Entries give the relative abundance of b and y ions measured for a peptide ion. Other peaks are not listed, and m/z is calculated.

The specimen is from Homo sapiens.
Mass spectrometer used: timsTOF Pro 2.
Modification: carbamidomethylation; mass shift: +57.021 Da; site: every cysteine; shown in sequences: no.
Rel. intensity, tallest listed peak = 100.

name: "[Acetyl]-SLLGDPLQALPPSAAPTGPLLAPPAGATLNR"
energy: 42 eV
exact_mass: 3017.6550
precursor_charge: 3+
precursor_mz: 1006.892
MZ: [356.2180, 448.7511, 528.2664, 540.8116, 625.3192, 645.8801, 674.3908, 702.3893, 738.4033, 773.4410, 799.4421, 808.9596, 866.4618, 896.4948, 937.4989, 967.5320, 985.0469, 1041.5890, 1050.5830, 1080.6160, 1141.1368, 1197.6788, 1246.2052, 1347.7743]
height: [57, 52, 43, 69, 40, 89, 48, 12, 33, 54, 32, 33, 12, 100, 34, 38, 87, 56, 36, 32, 29, 32, 46, 14]
annotation: ["b3", "y9++", "b5", "y11++", "b6", "y13++", "y14++", "y7", "b7", "y16++", "y8", "y17++", "b8", "y9", "b9", "y10", "y21++", "y22++", "b10", "y11", "y24++", "y25++", "y26++", "y14"]

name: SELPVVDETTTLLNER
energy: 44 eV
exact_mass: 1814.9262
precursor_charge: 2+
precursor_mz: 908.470
MZ: [304.1616, 418.2045, 427.2187, 526.2871, 531.2885, 625.3555, 644.3726, 740.3825, 846.4680, 947.5156, 1076.5582, 1191.5852, 1290.6536, 1486.7748]
height: [35, 51, 51, 60, 35, 5, 24, 43, 40, 28, 43, 100, 41, 43]
annotation: ["y2", "y3", "b4", "b5", "y4", "b6", "y5", "b7", "y7", "y8", "y9", "y10", "y11", "y13"]

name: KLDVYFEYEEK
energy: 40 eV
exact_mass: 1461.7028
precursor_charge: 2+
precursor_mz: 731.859
MZ: [276.1554, 357.2133, 405.1980, 456.2816, 568.2613, 619.3450, 697.3039, 766.4134, 844.3723, 895.4560, 1007.4357, 1058.5193, 1106.5040, 1187.5619, 1221.5310, 1316.6045, 1334.6151]
height: [17, 41, 24, 45, 76, 35, 17, 50, 100, 27, 57, 28, 43, 20, 8, 26, 23]
annotation: ["y2", "b3", "y3", "b4", "y4", "b5", "y5", "b6", "y6", "b7", "y7", "b8", "y8", "b9", "y9", "b10", "y10"]

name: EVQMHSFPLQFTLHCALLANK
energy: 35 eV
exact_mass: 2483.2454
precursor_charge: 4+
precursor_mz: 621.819
MZ: [229.1183, 261.1557, 332.1928, 357.1768, 445.2769, 463.7475, 488.2173, 520.2895, 535.2604, 558.3610, 570.8134, 599.2897, 625.2762, 629.3981, 644.3475, 708.3768, 712.3083, 764.9189, 789.4287, 859.3767, 926.4877, 930.4955, 1039.5717, 1069.5135, 1140.6194, 1287.6877]
height: [38, 71, 45, 63, 55, 50, 49, 32, 81, 42, 65, 41, 27, 36, 100, 47, 52, 40, 94, 34, 73, 68, 39, 24, 14, 21]
annotation: ["b2", "y2", "y3", "b3", "y4", "y8++", "b4", "y9++", "b9++", "y5", "y10++", "b10++", "b5", "y6", "y11++", "y12++", "b6", "y13++", "y7", "b7", "y8", "y16++", "y9", "b9", "y10", "y11"]

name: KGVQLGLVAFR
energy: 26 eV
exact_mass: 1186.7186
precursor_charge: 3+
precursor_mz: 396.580
MZ: [393.2245, 492.2929, 583.3562, 662.3984, 696.4403]
height: [100, 45, 64, 41, 97]
annotation: ["y3", "y4", "b6", "y6", "b7"]

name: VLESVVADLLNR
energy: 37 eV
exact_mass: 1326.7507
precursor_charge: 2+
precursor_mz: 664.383
MZ: [213.1598, 289.1619, 342.2024, 402.2459, 429.2344, 515.3300, 528.3028, 627.3712, 630.3569, 698.4083, 701.3940, 800.4625, 813.4352, 899.5309, 926.5193, 986.5629, 1115.6055, 1228.6896]
height: [21, 25, 20, 23, 20, 52, 24, 18, 39, 21, 100, 84, 14, 33, 26, 74, 33, 9]
annotation: ["b2", "y2", "b3", "y3", "b4", "y4", "b5", "b6", "y5", "b7", "y6", "y7", "b8", "y8", "b9", "y9", "y10", "y11"]

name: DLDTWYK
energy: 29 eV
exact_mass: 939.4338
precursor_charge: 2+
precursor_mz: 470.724
MZ: [310.1761, 344.1452, 496.2554, 597.3031, 712.3301, 825.4141]
height: [41, 62, 62, 50, 100, 27]
annotation: ["y2", "b3", "y3", "y4", "y5", "y6"]

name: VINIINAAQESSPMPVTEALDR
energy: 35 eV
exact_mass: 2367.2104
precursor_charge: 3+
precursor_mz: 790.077
MZ: [440.2867, 450.7429, 553.3708, 564.7896, 603.3097, 608.3055, 667.4138, 704.3574, 738.4509, 809.4880, 851.4092, 900.4785, 937.5466, 1031.5190, 1066.5891, 1128.5718]
height: [100, 90, 57, 63, 41, 73, 51, 82, 35, 28, 6, 59, 39, 42, 50, 49]
annotation: ["b4", "y8++", "b5", "y10++", "y5", "y11++", "b6", "y6", "b7", "b8", "y16++", "y8", "b9", "y9", "b10", "y10"]

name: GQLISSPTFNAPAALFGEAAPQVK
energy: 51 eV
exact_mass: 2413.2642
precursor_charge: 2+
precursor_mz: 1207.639
MZ: [299.1714, 471.2926, 799.4308, 931.4883, 1116.5684]
height: [93, 100, 12, 59, 95]
annotation: ["b3", "y4", "y8", "b9", "b11"]

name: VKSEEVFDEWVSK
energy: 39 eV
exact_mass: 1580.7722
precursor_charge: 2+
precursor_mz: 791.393
MZ: [333.2133, 519.2925, 573.2878, 648.3351, 672.3563, 763.3621, 819.4247, 910.4305, 934.4517, 1009.4989, 1063.4943, 1138.5415, 1249.5735, 1267.5841, 1348.6420, 1354.6161]
height: [44, 38, 76, 100, 45, 32, 40, 70, 43, 64, 22, 36, 19, 23, 23, 39]
annotation: ["y3", "y4", "b5", "y5", "b6", "y6", "b7", "y7", "b8", "y8", "b9", "y9", "b10", "y10", "b11", "y11"]

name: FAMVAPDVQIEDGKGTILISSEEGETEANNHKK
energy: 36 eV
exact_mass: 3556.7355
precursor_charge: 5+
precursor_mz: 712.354
MZ: [275.2078, 350.1533, 412.2667, 449.2217, 520.2588, 526.3096, 535.7649, 564.2756, 628.7969, 640.3525, 693.3182, 711.3896, 732.3385, 736.8342, 780.3502, 830.4060, 831.4069, 836.8923, 840.4323, 886.9480, 893.4343, 941.4799, 943.4901, 959.4655, 1070.5225, 1072.5496, 1121.5691, 1127.5439, 1300.1459, 1459.7024, 1559.6932]
height: [42, 37, 43, 43, 49, 36, 50, 58, 59, 14, 5, 34, 49, 53, 63, 75, 39, 100, 35, 50, 42, 68, 49, 36, 23, 11, 27, 13, 33, 20, 20]
annotation: ["y2", "b3", "y3", "b4", "b5", "y4", "y9++", "y10++", "y11++", "y5", "y12++", "y6", "b7", "y13++", "y14++", "b16++", "b8", "y15++", "y7", "b17++", "y16++", "y8", "b18++", "b9", "y9", "b10", "y21++", "y10", "y24++", "b28++", "y14"]

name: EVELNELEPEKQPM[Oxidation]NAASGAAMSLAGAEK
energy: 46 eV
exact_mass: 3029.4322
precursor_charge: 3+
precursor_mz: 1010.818
MZ: [358.1609, 404.2140, 471.2449, 475.2511, 585.2878, 588.3351, 675.3672, 714.3304, 796.8740, 806.4077, 827.4146, 841.9008, 877.4448, 934.4407, 956.4571, 969.9593, 1005.5034, 1013.4753, 1037.9984, 1092.5354, 1102.5198, 1159.0618, 1163.5725, 1234.6096, 1438.7061, 1592.7407]
height: [38, 52, 18, 34, 41, 27, 52, 39, 65, 41, 100, 60, 14, 63, 84, 36, 29, 50, 39, 26, 42, 61, 34, 23, 15, 42]
annotation: ["b3", "y4", "b4", "y5", "b5", "y6", "y7", "b6", "y17++", "y8", "b7", "b14++", "y9", "b16++", "b8", "b17++", "y11", "b18++", "y21++", "y12", "y22++", "y23++", "y13", "y14", "b12", "y17"]